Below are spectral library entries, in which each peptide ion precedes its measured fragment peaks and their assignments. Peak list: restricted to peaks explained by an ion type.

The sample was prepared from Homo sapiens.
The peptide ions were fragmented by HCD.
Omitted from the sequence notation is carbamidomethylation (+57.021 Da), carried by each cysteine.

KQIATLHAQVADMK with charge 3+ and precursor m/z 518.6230
101.072=6 "immonium Q"
104.053=13 "immonium M"
110.072=45 "immonium H"
129.103=100 "y1-H2O"
130.087=20 "y1-NH3"
147.113=39 "y1"
239.151=8 "b2-H2O"
240.134=13 "b2-NH3"
260.143=6 "y2-H2O"
278.154=64 "y2"
396.741=8 "b7 2+"
450.224=7 "y8 2+"
496.288=11 "b9 2+"
592.808=7 "y11 2+"
630.343=6 "b12-NH3 2+"
638.855=18 "b12 2+"
649.351=11 "y12 2+"
655.416=8 "b6"
704.870=8 "y13-NH3 2+"
762.382=15 "y7"
899.441=9 "y8"
Posterior probability: 0.99